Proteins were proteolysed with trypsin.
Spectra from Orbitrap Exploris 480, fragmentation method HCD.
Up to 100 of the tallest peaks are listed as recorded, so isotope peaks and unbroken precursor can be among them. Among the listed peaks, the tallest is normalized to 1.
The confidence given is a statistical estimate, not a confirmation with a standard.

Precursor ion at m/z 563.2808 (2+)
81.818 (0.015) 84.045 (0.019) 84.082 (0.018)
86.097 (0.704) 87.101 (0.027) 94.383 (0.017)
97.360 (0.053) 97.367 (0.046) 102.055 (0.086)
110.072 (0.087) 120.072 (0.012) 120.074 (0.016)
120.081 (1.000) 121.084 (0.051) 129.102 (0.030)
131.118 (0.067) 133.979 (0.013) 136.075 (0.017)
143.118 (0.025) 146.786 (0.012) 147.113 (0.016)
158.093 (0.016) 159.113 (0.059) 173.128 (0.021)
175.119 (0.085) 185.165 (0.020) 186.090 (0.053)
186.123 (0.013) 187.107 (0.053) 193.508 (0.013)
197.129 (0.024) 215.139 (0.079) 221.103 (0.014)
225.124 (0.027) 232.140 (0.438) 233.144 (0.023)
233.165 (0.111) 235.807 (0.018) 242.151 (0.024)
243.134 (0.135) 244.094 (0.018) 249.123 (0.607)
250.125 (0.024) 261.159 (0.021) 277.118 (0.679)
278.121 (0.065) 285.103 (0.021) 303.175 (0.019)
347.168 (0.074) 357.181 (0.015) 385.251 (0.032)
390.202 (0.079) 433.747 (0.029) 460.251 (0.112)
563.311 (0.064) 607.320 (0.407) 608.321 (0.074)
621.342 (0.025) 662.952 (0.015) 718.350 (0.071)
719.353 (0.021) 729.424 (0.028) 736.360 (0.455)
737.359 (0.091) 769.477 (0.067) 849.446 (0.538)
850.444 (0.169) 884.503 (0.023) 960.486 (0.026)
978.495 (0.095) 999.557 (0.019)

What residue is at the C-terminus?
Arginine [R].

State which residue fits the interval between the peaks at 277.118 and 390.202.
A difference of 113.084 is observed; it matches leucine or isoleucine (L/I), residue mass 113.084.

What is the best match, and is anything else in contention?
1) FEIEFLDGR	firm, 99%

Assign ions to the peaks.
| m/z | ion |
|---|---|
| 175.119 | y1 |
| 232.140 | y2 |
| 347.168 | y3 |
| 460.251 | y4 |
| 607.320 | y5 |
| 736.360 | y6 |
| 849.446 | y7 |
| 978.495 | y8 |
| 277.118 | b2 |
| 390.202 | b3 |
| 158.093 | y1-NH3 |
| 718.350 | y6-H2O |
| 960.486 | y8-H2O |
| 249.123 | a2 |
| 215.139 | internal EI-CO |
| 225.124 | internal EI-H2O |
| 233.165 | internal FL-CO |
| 243.134 | internal EI |
| 261.159 | internal FL |
| 84.045 | immonium E-H2O |
| 86.097 | immonium L/I |
| 102.055 | immonium E |
| 120.081 | immonium F |
| 87.101 | immonium L/I+i |
| 121.084 | immonium F+i |
| 233.144 | y2+i |
| 250.125 | a2+i |
| 278.121 | b2+i |
| 608.321 | y5+i |
| 719.353 | y6-H2O+i |
| 737.359 | y6+i |
| 850.444 | y7+i |